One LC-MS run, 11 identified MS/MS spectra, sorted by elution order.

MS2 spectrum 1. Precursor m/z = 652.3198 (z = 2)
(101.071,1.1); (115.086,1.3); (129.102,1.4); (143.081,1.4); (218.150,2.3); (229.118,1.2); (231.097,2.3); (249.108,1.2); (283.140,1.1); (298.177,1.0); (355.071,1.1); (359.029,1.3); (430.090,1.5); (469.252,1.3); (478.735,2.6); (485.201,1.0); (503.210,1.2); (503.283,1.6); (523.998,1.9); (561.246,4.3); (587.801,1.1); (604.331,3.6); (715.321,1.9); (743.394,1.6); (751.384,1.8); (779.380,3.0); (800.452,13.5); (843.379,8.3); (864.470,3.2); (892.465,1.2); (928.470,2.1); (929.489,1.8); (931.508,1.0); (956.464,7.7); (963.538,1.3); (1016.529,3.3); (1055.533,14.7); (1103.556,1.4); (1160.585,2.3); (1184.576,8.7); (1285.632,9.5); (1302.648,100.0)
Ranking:
  RM(ox)QEPGQIVET, secure, 99%
Theoretical neutral mass: 1302.6238 Da
Explained intensity: 27%
Bonds covered: 6 of 10
Protein: Catenin delta-1 (CTNND1, O60716)
Residues the ladder does not order: R1-E4, P5-G6
Ions assigned: 1055.53 [b9] | 1184.58 [b10] | 843.38 [b7] | 956.46 [b8] | 561.25 [b4] | 779.38 [b7-CH4SO] | 478.74 [b8^2+] | 231.10 [y2-H2O] | 928.47 [a8] | 715.32 [b6] | 743.39 [y7] | 892.47 [b8-CH4SO] | 249.11 [y2] | 283.14 [int. PGQ] | 101.07 [imm Q]

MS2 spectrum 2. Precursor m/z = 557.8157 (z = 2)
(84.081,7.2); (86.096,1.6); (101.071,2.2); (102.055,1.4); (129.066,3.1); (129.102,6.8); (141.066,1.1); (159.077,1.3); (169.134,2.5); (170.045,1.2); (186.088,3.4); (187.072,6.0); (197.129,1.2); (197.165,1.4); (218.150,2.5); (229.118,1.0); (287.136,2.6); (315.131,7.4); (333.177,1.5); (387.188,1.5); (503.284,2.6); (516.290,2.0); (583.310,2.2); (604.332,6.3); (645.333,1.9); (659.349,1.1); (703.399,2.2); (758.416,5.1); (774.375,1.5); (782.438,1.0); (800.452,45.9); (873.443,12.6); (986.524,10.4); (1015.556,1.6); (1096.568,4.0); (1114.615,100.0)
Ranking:
  KIDLENRQV, probable, 90%
Theoretical neutral mass: 1113.6142 Da
Explained intensity: 56%
Bonds covered: 5 of 8
Protein: Ras-related protein Rab-7a (RAB7A, P51149)
Residues the ladder does not order: N6-V9
Ions assigned: 1114.62 [precursor] | 873.44 [y7] | 986.52 [y8] | 84.08 [imm K-NH3] | 758.42 [y6] | 101.07 [imm Q] | 516.29 [y4] | 645.33 [y5] | 86.10 [imm L/I] | 102.06 [imm E] | 229.12 [y2-NH3]

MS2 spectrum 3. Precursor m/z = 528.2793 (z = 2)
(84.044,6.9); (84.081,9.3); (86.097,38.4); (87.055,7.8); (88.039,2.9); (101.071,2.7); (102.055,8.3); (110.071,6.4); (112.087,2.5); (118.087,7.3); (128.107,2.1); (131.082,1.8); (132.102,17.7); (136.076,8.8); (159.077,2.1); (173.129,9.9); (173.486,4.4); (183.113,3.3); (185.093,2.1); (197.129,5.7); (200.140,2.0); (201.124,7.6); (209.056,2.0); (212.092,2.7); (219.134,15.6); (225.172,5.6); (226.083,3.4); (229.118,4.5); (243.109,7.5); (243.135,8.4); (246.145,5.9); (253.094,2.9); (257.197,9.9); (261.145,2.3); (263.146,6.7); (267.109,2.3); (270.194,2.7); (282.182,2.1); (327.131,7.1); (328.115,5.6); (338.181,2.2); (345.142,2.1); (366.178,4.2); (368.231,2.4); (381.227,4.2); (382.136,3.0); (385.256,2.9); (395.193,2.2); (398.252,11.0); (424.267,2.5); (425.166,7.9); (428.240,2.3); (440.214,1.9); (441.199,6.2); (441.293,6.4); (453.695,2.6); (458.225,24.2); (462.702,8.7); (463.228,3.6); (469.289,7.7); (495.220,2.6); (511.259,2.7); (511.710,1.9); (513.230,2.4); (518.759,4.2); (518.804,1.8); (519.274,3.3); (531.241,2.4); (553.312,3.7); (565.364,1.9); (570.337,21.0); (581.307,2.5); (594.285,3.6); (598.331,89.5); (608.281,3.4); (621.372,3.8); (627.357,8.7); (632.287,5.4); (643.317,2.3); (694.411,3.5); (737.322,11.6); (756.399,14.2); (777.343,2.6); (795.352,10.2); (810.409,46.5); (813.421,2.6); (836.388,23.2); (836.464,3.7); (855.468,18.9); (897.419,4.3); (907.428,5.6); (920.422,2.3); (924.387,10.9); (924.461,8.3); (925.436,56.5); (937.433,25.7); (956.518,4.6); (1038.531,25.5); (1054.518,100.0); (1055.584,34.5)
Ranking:
  RIQAEPDNL, secure, 99%
Theoretical neutral mass: 1054.5407 Da
Explained intensity: 36%
Bonds covered: 6 of 8
Protein: Polycomb group protein ASXL1 (ASXL1, Q8IXJ9)
Residues the ladder does not order: R1-I2, P6-D7
Ions assigned: 598.33 [b5] | 810.41 [b7] | 86.10 [imm L/I] | 458.23 [y4] | 570.34 [a5] | 132.10 [y1] | 398.25 [b3] | 102.06 [imm E] | 924.46 [b8] | 87.06 [imm N] | 469.29 [b4] | 327.13 [int. PDN] | 84.04 [imm E-H2O] | 441.29 [a4] | 441.20 [y4-NH3] | 246.15 [y2] | 907.43 [b8-NH3] | 229.12 [y2-NH3] | 381.23 [b3-NH3] | 519.27 [precursor-H2O^2+] | 88.04 [imm D] | 270.19 [b2] | 101.07 [imm Q] | 112.09 [imm R-NH3] | 581.31 [b5-NH3] | 440.21 [y4-H2O]
Probably mixed in: NQIDHEVTV (2+), giving 118.09 [y1] | 219.13 [y2] | 243.11 [b2] | 608.28 [b5] | 737.32 [b6] | 836.39 [b7] | 937.43 [b8]

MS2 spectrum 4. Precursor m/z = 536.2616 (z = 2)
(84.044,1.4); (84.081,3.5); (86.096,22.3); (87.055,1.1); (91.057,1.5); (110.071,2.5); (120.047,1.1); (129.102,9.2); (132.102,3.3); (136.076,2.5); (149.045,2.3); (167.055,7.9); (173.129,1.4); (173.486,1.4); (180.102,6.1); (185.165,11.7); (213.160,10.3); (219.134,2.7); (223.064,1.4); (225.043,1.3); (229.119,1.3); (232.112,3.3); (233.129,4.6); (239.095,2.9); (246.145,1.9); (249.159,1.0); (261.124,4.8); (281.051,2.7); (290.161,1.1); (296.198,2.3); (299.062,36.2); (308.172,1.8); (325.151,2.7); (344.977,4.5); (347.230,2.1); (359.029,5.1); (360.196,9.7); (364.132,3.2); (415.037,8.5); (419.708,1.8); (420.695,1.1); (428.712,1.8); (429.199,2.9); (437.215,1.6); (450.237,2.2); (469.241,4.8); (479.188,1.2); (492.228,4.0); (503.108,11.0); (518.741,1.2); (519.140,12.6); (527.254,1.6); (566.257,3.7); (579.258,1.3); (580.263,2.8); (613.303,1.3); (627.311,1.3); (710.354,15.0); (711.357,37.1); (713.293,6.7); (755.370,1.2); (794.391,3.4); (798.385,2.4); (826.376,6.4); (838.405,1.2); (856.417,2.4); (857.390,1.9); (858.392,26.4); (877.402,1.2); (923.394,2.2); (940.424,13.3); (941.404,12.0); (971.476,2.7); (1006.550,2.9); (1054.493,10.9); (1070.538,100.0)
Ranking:
  GLHEEM(ox)LNL, probable, 90%
Theoretical neutral mass: 1070.5066 Da
Explained intensity: 15%
Bonds covered: 6 of 8
Protein: Ubiquitin carboxyl-terminal hydrolase 10 (USP10, Q14694)
Residues the ladder does not order: G1-H3
Ions assigned: 86.10 [imm L/I] | 940.42 [b8] | 713.29 [b6] | 826.38 [b7] | 566.26 [b5] | 132.10 [y1] | 110.07 [imm H] | 798.39 [a7] | 923.39 [b8-NH3] | 246.15 [y2] | 308.17 [b3] | 437.22 [b4] | 527.25 [precursor-H2O^2+] | 84.04 [imm E-H2O] | 229.12 [y2-NH3] | 87.06 [imm N] | 290.16 [b3-H2O]
Probably mixed in: VLM(ox)PYCKSL (2+), giving 213.16 [b2] | 219.13 [y2] | 347.23 [y3] | 360.20 [b3] | 450.24 [y4] | 613.30 [y5] | 710.35 [y6] | 857.39 [y7]

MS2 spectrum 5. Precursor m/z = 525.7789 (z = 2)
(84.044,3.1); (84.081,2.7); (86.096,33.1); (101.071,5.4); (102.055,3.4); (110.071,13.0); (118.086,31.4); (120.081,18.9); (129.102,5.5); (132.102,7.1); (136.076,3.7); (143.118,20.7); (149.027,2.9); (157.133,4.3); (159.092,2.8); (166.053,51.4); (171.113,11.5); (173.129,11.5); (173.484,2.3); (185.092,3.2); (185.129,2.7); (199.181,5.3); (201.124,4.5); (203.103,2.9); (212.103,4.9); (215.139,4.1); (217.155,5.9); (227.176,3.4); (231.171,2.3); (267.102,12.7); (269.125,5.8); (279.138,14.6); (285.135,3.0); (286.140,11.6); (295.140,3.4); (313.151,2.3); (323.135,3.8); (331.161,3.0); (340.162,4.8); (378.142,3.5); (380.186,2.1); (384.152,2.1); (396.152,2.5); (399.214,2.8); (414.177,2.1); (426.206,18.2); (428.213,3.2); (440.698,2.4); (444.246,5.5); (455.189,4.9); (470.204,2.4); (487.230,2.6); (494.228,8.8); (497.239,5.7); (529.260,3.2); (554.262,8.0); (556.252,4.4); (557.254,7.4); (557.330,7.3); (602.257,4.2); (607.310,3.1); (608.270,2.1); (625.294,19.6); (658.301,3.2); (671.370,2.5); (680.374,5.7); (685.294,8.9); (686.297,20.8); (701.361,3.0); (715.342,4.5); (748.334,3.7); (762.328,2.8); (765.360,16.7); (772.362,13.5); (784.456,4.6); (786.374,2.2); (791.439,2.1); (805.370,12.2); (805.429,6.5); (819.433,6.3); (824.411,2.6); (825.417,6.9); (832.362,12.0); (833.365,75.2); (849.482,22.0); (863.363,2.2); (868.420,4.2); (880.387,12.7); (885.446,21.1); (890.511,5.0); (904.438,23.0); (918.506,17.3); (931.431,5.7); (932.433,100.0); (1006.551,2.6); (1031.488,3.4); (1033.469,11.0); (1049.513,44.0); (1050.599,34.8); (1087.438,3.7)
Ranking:
  TTQIINITM(ox), probable, 90%
Theoretical neutral mass: 1049.5427 Da
Explained intensity: 15%
Bonds covered: 7 of 8
Protein: Nuclear mitotic apparatus protein 1 (NUMA1, Q14980)
Residues the ladder does not order: none
Ions assigned: 166.05 [y1] | 86.10 [imm L/I] | 267.10 [y2] | 494.23 [y4] | 557.33 [b5] | 444.25 [b4] | 101.07 [imm Q] | 784.46 [b7] | 102.06 [y1-CH4SO] | 185.09 [b2-H2O] | 607.31 [y5] | 84.04 [imm Q-NH3] | 331.16 [b3] | 203.10 [b2] | 671.37 [b6] | 313.15 [b3-H2O] | 380.19 [y3]
Probably mixed in: AVDPNGAFLM(ox) (2+), giving 171.11 [b2] | 279.14 [y2] | 286.14 [b3] | 426.21 [y3] | 497.24 [b5] | 554.26 [y5] | 625.29 [b7] | 765.36 [y7] | 772.36 [b8] | 880.39 [y8] | 885.45 [b9]

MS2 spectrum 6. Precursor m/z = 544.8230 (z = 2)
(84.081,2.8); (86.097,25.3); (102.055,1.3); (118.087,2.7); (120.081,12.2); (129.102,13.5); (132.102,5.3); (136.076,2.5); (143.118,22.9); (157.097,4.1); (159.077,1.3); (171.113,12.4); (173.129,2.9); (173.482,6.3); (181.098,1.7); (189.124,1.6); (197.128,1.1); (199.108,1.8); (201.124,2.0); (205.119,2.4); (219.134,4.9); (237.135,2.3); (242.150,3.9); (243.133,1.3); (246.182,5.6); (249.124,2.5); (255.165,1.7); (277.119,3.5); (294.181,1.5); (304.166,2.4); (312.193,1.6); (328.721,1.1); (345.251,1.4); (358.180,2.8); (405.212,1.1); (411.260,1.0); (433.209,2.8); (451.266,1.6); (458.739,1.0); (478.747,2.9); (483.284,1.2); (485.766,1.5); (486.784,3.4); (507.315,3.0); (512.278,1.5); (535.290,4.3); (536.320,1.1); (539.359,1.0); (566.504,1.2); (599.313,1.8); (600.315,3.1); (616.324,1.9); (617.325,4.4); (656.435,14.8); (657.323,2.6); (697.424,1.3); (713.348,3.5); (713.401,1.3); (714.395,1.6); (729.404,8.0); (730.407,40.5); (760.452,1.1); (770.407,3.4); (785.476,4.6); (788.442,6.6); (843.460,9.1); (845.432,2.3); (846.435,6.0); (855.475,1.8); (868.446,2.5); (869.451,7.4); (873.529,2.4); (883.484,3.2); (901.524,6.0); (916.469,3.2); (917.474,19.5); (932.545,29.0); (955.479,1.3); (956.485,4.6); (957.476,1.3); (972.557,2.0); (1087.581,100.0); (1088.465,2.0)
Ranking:
  GVFEPTIVKV, secure, 99%
Theoretical neutral mass: 1087.6277 Da
Explained intensity: 28%
Bonds covered: 6 of 9
Protein: T-complex protein 1 subunit alpha (TCP1, P17987)
Residues the ladder does not order: G1-V2, P5-I7
Ions assigned: 932.55 [y8] | 86.10 [imm L/I] | 656.44 [y6] | 129.10 [a2] | 120.08 [imm F] | 843.46 [b8] | 246.18 [y2] | 785.48 [y7] | 157.10 [b2] | 433.21 [b4] | 84.08 [imm K-NH3] | 118.09 [y1] | 304.17 [b3] | 312.19 [int. PTI] | 294.18 [int. PTI-H2O] | 345.25 [y3] | 102.06 [imm E] | 328.72 [y6^2+] | 405.21 [a4] | 411.26 [int. PTIV] | 539.36 [int. PTIVK]

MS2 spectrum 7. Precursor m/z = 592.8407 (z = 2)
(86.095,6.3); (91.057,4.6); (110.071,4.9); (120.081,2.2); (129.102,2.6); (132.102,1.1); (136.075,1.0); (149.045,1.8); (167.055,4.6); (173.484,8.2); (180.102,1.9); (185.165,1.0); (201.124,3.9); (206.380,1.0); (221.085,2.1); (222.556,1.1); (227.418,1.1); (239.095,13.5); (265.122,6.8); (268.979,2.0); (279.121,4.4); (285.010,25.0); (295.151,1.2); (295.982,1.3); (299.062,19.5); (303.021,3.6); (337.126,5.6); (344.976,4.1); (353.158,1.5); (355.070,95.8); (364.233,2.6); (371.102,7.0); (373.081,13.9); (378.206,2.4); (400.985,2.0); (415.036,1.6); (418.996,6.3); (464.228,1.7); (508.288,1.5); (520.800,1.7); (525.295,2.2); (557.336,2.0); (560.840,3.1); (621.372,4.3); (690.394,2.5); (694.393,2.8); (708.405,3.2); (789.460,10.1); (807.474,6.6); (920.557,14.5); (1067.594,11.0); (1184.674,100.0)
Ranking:
  LLHSGISVLM(ox)V, secure, 99%
Theoretical neutral mass: 1183.6635 Da
Explained intensity: 43%
Bonds covered: 7 of 10
Protein: Protein O-mannosyl-transferase TMTC4 (TMTC4, Q5T4D3)
Residues the ladder does not order: L1-H3, S4-G5
Ions assigned: 1184.67 [precursor] | 920.56 [b9] | 1067.59 [b10] | 789.46 [b8-H2O] | 265.12 [y2] | 807.47 [b8] | 86.10 [imm L/I] | 110.07 [imm H] | 621.37 [b6] | 201.12 [y2-CH4SO] | 708.41 [b7] | 560.84 [precursor-CH4SO^2+] | 364.23 [b3] | 690.39 [b7-H2O] | 378.21 [y3] | 525.30 [b10-H2O^2+] | 508.29 [b5]

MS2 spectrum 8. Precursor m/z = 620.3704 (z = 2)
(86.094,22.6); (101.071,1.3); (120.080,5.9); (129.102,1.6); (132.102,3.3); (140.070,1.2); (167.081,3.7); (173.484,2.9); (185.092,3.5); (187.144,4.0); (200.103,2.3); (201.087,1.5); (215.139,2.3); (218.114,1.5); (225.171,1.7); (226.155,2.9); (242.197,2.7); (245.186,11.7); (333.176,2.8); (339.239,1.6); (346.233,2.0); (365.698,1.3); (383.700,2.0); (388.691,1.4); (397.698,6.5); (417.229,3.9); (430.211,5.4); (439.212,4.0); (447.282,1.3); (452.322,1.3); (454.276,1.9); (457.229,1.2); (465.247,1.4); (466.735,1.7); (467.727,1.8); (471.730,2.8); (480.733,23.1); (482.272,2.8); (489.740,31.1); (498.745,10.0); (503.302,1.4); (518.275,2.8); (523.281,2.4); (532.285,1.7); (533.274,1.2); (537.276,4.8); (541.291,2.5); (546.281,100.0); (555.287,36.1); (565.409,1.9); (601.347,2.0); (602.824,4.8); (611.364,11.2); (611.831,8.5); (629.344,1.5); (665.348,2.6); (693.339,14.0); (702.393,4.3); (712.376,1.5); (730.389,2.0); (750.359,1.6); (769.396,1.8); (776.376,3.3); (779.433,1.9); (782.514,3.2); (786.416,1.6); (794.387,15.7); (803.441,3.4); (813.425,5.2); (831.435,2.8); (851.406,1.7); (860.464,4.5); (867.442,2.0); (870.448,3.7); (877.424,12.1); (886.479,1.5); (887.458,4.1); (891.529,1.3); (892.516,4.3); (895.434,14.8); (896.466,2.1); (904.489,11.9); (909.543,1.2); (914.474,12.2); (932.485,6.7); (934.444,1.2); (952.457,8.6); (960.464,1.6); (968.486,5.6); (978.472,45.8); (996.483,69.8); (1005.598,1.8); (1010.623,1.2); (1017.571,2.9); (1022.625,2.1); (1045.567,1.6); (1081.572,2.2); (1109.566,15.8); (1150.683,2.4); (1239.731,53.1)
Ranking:
  QTLDPKLILQA, probable, 90%
Theoretical neutral mass: 1238.7234 Da
Explained intensity: 12%
Bonds covered: 5 of 10
Protein: FIGNL1-interacting regulator of recombination and mitosis (FIRRM, Q9NSG2)
Residues the ladder does not order: Q1-T2, L3-D4, P5-I8
Ions assigned: 1239.73 [precursor] | 611.36 [precursor-H2O^2+] | 892.52 [b8-NH3] | 782.51 [y7] | 1150.68 [b10] | 200.10 [y2-H2O] | 1022.63 [b9] | 779.43 [b7-NH3] | 1005.60 [b9-NH3] | 201.09 [y2-NH3] | 218.11 [y2] | 503.30 [b9-NH3^2+] | 891.53 [b8-H2O] | 101.07 [a1] | 1010.62 [y9] | 909.54 [b8]
Probably mixed in: RIM(ox)EFTTTLL (2+), giving 132.10 [y1] | 245.19 [y2] | 346.23 [y3] | 417.23 [b3] | 447.28 [y4] | 693.34 [b5] | 794.39 [b6] | 895.43 [b7] | 996.48 [b8] | 1109.57 [b9]

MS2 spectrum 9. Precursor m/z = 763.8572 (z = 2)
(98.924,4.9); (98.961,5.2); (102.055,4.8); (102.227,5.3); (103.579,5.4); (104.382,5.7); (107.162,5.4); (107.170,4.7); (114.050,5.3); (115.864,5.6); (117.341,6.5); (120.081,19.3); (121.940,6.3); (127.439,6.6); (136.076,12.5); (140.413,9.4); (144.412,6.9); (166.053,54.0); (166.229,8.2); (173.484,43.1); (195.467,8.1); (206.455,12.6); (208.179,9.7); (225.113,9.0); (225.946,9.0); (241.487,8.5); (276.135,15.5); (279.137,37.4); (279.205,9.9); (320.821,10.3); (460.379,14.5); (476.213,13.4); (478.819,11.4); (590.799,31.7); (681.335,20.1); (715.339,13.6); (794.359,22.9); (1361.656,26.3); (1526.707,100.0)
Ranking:
  FQAEASVEDSALLM(ox), probable, 90%
Theoretical neutral mass: 1525.6970 Da
Explained intensity: 50%
Bonds covered: 5 of 13
Protein: Melanoma-associated antigen D1 (MAGED1, Q9Y5V3)
Residues the ladder does not order: F1-Q2, A3-E4, A5-V7, E8-L12
Ions assigned: 1526.71 [precursor] | 166.05 [y1] | 279.14 [y2] | 1361.66 [b13] | 794.36 [y7] | 120.08 [imm F] | 276.14 [b2] | 715.34 [b7-H2O] | 476.21 [b4] | 102.06 [imm E]

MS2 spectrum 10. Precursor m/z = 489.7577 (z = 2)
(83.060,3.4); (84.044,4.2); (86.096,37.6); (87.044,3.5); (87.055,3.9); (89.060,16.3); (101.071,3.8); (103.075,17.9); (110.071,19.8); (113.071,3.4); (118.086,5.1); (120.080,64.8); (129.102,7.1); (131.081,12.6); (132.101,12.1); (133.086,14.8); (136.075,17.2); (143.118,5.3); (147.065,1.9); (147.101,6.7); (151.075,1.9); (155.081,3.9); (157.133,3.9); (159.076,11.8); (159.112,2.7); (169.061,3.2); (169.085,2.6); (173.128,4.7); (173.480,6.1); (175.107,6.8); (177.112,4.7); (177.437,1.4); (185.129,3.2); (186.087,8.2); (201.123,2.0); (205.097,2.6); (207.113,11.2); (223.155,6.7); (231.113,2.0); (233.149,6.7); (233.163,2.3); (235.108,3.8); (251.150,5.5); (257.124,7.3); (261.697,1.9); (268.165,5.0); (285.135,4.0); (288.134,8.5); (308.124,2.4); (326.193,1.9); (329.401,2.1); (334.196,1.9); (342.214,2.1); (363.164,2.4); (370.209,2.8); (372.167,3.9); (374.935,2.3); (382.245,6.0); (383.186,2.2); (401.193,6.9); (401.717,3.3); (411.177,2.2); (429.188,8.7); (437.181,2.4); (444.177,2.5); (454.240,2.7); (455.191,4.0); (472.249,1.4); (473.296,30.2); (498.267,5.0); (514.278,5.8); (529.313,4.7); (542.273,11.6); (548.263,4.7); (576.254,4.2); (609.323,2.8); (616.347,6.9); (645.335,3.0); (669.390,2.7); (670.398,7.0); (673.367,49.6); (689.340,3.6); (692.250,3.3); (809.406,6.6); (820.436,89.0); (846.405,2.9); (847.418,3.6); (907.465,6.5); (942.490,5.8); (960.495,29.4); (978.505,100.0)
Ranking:
  ASFGSFHLI, secure, 99%
Theoretical neutral mass: 977.4971 Da
Explained intensity: 57%
Bonds covered: 7 of 8
Residues the ladder does not order: H7-L8
Ions assigned: 978.51 [precursor] | 820.44 [y7] | 120.08 [imm F] | 673.37 [y6] | 86.10 [imm L/I] | 110.07 [imm H] | 131.08 [a2] | 132.10 [y1] | 159.08 [b2] | 207.11 [int. SF-CO] | 429.19 [int. GSFH] | 288.13 [b3-H2O] | 616.35 [y5] | 223.16 [int. HL-CO] | 907.47 [y8] | 382.25 [y3] | 251.15 [int. HL] | 529.31 [y4] | 285.14 [int. FH] | 372.17 [int. SFH] | 235.11 [int. SF] | 847.42 [b8] | 401.72 [y7-H2O^2+] | 454.24 [y8^2+] | 205.10 [int. FG] | 363.16 [b4]

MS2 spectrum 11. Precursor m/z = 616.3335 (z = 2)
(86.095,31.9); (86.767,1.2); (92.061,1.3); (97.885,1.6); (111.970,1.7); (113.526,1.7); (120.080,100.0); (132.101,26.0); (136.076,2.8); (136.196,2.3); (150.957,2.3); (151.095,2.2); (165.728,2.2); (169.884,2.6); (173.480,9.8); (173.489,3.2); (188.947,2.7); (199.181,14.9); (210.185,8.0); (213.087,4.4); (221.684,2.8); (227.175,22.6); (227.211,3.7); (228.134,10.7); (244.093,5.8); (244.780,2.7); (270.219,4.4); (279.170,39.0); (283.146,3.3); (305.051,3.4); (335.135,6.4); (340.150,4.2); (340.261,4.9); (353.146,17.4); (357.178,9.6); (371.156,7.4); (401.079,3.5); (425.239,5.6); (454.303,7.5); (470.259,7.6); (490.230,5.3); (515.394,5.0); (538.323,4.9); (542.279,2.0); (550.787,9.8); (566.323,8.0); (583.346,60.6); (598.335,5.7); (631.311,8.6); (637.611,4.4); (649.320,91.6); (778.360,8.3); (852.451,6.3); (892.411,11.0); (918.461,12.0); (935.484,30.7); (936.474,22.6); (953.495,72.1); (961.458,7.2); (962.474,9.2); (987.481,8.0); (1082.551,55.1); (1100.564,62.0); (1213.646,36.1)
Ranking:
  LLLNEPDGTFL, secure, 99%
Theoretical neutral mass: 1230.6496 Da
Explained intensity: 78%
Bonds covered: 7 of 10
Protein: Signal transducer and activator of transcription 6 (STAT6, P42226)
Residues the ladder does not order: P6-G8
Ions assigned: 120.08 [imm F] | 649.32 [y6] | 953.50 [b9] | 1100.56 [b10] | 583.35 [b5] | 1082.55 [b10-H2O] | 279.17 [y2] | 86.10 [imm L/I] | 935.48 [b9-H2O] | 132.10 [y1] | 227.18 [b2] | 936.47 [b9-NH3] | 199.18 [a2] | 892.41 [y8] | 228.13 [int. LN] | 357.18 [int. LNE] | 631.31 [y6-H2O] | 778.36 [y7] | 566.32 [b5-NH3] | 987.48 [y9-H2O] | 470.26 [int. LLNE] | 454.30 [b4] | 371.16 [int. PDGT] | 852.45 [b8] | 244.09 [int. NE] | 340.26 [b3] | 213.09 [int. PD]

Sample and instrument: The sample comes from Homo sapiens. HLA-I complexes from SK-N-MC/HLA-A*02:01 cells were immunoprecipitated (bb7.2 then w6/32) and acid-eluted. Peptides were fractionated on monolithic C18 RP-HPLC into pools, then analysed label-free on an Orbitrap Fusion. Sample details: run type: fraction series; strain: SK-N-MC expressing HLA-A*02:01; material: cells; health: Ewing sarcoma; treatment: untreated; extract: HLA class I peptides (bb7.2 immunoprecipitation); fraction: 4. Measurement was carried out with no protease digestion. The peptides were measured on Orbitrap Fusion.